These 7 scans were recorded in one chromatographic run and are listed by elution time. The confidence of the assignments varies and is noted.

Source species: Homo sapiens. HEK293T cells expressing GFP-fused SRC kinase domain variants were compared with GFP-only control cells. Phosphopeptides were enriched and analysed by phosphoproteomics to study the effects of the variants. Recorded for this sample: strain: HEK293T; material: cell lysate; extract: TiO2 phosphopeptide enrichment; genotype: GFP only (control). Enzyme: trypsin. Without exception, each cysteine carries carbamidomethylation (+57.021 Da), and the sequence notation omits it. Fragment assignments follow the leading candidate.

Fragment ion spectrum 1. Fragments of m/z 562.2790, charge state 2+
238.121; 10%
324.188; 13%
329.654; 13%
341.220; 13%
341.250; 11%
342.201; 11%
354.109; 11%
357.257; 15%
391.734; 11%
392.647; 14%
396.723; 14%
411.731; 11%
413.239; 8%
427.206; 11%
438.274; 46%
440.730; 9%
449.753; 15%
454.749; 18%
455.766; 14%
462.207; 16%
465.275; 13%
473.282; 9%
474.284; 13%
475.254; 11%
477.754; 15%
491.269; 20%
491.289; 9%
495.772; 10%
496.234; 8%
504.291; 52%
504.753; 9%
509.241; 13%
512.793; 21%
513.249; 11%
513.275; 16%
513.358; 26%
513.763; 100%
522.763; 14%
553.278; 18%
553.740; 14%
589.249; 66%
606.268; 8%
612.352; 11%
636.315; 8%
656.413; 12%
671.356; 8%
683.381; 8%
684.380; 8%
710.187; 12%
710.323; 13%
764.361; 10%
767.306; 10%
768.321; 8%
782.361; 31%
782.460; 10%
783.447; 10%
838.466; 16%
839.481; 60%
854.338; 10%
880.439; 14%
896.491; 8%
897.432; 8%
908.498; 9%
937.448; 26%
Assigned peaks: [(513.358, "y4"), (937.448, "y7"), (354.109, "b3"), (767.306, "b6"), (839.481, "y7-H3PO4"), (553.278, "p-H2O^2")]
Peptide matches:
1. VSS[Phospho]QERPLK, probability 85%
2. VS[Phospho]SQERPLK, probability 5%
Precursor mass error: +0.0 ppm
Bonds covered: 4 of 8
Protein's organism: Homo sapiens

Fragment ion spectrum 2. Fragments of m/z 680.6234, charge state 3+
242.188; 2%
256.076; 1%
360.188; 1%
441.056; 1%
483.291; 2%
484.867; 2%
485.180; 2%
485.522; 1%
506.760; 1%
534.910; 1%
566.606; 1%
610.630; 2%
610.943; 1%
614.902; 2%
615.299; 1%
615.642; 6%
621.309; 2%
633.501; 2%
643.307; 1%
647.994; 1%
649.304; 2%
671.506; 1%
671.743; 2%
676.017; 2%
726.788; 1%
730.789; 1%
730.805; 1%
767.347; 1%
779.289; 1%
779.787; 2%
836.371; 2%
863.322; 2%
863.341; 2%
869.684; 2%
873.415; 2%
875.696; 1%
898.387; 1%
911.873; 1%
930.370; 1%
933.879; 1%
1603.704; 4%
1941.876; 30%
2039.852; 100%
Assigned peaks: [(483.291, "y5"), (506.760, "y9^2"), (242.188, "b2"), (779.289, "b12^2"), (863.322, "b14^2"), (911.873, "b15^2"), (767.347, "y14-H3PO4^2"), (930.370, "b8-H3PO4"), (898.387, "b16-H3PO4^2"), (2039.852, "p"), (779.787, "b12^2+i")]
Peptide matches:
1. KLS[Phospho]HDAES[Phospho]EREDPAPAK, probability 90%
Precursor mass error: +4.2 ppm
Bonds covered: 5 of 16
Protein's organism: Homo sapiens

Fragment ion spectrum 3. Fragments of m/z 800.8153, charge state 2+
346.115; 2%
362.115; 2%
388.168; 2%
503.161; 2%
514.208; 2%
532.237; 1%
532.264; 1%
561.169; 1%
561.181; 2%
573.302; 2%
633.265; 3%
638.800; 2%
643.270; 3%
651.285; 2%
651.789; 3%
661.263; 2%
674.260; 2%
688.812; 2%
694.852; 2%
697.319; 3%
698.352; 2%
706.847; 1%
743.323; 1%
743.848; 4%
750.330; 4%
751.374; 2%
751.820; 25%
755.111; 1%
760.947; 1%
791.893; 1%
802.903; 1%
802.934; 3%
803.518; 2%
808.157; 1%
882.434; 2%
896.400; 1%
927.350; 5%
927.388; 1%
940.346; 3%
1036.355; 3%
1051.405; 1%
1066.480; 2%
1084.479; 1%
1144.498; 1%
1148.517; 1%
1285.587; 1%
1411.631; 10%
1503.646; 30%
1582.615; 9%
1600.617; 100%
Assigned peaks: [(561.169, "y4"), (674.260, "y5"), (940.346, "y7"), (362.115, "b4"), (661.263, "b7"), (927.350, "b9"), (1051.405, "y8-H2O"), (651.285, "y11-H3PO4^2"), (514.208, "b6-H2O"), (633.265, "a7"), (751.820, "p-H3PO4^2"), (1600.617, "p")]
Peptide matches:
1. GGSCGLEHELSCS[Phospho]K, probability 45%
2. GGSCGLEHELS[Phospho]CSK, probability 40%
Protein's organism: Homo sapiens

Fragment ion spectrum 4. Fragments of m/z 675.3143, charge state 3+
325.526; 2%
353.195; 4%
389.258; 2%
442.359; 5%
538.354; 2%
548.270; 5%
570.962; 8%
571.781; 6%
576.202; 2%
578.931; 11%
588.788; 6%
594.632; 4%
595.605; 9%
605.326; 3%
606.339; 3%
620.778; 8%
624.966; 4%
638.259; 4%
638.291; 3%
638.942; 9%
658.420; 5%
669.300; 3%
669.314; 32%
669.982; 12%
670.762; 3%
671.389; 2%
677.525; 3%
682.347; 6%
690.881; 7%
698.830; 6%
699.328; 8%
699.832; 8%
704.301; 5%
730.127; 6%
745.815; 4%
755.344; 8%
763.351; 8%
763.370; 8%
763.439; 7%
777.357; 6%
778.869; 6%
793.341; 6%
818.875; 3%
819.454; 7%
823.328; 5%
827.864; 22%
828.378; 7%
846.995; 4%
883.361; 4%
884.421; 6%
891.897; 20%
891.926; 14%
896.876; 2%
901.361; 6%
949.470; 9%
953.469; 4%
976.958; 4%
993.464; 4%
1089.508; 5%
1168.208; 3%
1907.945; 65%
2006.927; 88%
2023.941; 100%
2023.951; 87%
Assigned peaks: [(389.258, "y3"), (605.326, "y5"), (901.361, "y7"), (620.778, "y10^2"), (698.830, "y11^2"), (763.351, "y12^2"), (827.864, "y13^2"), (891.897, "y14^2"), (883.361, "y7-H2O"), (571.781, "y10-H3PO4^2"), (778.869, "y13-H3PO4^2"), (818.875, "y13-H2O^2"), (993.464, "b8-NH3"), (669.314, "p-H2O^3"), (2023.941, "p"), (699.328, "y11^2+i"), (699.832, "y11^2+2i")]
Peptide matches:
1. QLQEERPELS[Phospho]ESELTR, probability 95%
2. QLQEERPELSES[Phospho]ELTR, probability 5%
Precursor mass error: -2.4 ppm
Bonds covered: 8 of 15
Protein's organism: Homo sapiens

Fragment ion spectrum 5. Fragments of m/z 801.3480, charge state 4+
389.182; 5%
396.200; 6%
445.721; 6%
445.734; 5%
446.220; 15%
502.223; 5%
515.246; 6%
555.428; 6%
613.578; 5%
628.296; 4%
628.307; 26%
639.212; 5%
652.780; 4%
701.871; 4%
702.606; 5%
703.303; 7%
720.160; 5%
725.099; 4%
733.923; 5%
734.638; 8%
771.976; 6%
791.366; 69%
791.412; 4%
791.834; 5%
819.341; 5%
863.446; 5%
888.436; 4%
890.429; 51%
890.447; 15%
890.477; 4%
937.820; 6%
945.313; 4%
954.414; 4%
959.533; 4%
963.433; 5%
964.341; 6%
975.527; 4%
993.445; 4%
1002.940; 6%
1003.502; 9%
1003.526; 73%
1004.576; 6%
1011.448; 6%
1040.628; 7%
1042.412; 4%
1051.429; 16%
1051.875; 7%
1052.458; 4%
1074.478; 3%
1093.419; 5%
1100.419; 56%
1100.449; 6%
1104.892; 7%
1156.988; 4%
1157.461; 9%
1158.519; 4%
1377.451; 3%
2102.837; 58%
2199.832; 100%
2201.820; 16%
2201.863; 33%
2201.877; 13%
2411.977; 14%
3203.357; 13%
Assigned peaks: [(945.313, "y7"), (1377.451, "y10"), (1051.875, "y16^2"), (2199.832, "y17"), (1100.419, "y17^2"), (2411.977, "y19"), (628.307, "b5"), (791.366, "b6"), (890.429, "b7"), (445.721, "b7^2"), (1003.526, "b8"), (502.223, "y4-H2O"), (937.820, "y14-H2O^2"), (1051.429, "y17-H3PO4^2"), (975.527, "a8")]
Peptide matches:
1. RENDLYVLPPLQEEEKHS[Phospho]S[Phospho]EEEDEK, probability 90%
Precursor mass error: +6.3 ppm
Bonds covered: 7 of 24
Protein's organism: Homo sapiens

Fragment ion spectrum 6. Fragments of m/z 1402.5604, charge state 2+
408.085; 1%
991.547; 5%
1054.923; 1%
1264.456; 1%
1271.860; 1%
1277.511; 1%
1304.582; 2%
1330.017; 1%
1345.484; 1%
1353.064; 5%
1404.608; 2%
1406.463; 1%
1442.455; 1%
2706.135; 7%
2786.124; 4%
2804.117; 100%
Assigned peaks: [(991.547, "y9"), (2804.117, "p")]
Peptide matches:
1. AAYGDLS[Phospho]S[Phospho]EEEEENEPESLGVVYK, probability 25%
2. AAY[Phospho]GDLSS[Phospho]EEEEENEPESLGVVYK, probability 15%
3. AAY[Phospho]GDLS[Phospho]SEEEEENEPESLGVVYK, probability 10%
4. something else, probability 50%

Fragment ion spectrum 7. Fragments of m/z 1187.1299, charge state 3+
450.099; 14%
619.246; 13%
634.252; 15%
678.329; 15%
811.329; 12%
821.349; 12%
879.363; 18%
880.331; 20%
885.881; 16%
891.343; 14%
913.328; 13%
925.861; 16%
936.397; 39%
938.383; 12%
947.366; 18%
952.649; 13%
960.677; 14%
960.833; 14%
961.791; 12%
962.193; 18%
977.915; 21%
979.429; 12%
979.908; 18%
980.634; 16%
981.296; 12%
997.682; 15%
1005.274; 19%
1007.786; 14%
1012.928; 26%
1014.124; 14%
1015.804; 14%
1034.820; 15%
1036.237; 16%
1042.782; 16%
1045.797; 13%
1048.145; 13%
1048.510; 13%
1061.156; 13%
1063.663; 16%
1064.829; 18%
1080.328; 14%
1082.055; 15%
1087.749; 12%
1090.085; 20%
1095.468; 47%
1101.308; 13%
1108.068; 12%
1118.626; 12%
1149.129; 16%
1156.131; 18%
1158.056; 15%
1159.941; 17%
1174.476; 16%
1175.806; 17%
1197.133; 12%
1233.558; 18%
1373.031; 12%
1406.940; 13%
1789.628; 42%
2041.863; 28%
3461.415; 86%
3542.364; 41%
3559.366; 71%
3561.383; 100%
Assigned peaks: [(1789.628, "y15"), (619.246, "b6"), (880.331, "b9"), (2041.863, "b20-H2O"), (3559.366, "p")]
Peptide matches:
1. EPGGYDSSSTLMSSELETTSFFDS[Phospho]DEDDSTSR, probability 25%
2. PEGGYDSSSTLMSSELETTSFFDS[Phospho]DEDDSTSR, probability 10%
3. EPGGYDSSSTLMSSELETTS[Phospho]FFDSDEDDSTSR, probability 10%
4. something else, probability 55%